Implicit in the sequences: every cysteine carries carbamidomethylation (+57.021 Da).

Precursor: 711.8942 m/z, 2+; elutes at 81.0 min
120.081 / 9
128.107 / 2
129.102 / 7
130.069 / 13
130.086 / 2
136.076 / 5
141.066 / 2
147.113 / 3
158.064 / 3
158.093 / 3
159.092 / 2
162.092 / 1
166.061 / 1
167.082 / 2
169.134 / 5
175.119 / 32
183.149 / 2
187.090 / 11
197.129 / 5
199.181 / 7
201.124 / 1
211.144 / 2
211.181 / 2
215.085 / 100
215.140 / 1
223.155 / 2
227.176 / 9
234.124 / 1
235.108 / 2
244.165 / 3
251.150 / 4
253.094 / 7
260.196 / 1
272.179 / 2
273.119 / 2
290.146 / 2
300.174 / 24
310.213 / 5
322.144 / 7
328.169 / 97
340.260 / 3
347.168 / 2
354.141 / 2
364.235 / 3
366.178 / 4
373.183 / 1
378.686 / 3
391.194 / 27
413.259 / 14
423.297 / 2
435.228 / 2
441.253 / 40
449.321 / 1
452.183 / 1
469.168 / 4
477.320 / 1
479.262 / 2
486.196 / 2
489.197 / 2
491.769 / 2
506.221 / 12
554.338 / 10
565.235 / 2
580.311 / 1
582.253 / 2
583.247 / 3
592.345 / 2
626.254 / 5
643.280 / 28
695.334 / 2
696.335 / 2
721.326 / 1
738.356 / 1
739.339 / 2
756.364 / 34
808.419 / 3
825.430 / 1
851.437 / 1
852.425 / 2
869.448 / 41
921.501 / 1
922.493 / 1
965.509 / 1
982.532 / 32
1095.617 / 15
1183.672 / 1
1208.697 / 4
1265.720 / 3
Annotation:
175.119: y1 +R
290.146: y2 +D
391.194: y3 +T
506.221: y4 +D
643.280: y5 +H
756.364: y6 +L
378.686: y6(2+)
869.448: y7 +L
435.228: y7(2+)
982.532: y8 +L
491.769: y8(2+)
1095.617: y9 +L
1208.697: y10 +L
1265.720: y11 +G
158.064: b1 +(+26)-M
215.085: b2 +G
328.169: b3 +L
441.253: b4 +L
554.338: b5 +L
158.093: y1-17
273.119: y2-17
373.183: y3-18
489.197: y4-17
626.254: y5-17
738.356: y6-18
739.339: y6-17
851.437: y7-18
852.425: y7-17
965.509: y8-17
130.069: a1
187.090: a2
300.174: a3
413.259: a4
199.181: int LL-28
223.155: int LH-28
227.176: int LL
251.150: int LH
253.094: int HD
340.260: int LLL
354.141: int HDT
364.235: int LLH
366.178: int LHD
469.168: int HDTD
477.320: int LLLH
479.262: int LLHD
Sequence: (+26)-MGLLLLLHDTDR, 0.90
Mods: an acetaldehyde adduct on the N-terminus; Explained intensity: 86%; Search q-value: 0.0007; Observed mass: 1421.774 Da

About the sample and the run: The proteins were cleaved with trypsin. The measurements used Q Exactive as the mass spectrometer and HCD for fragmentation.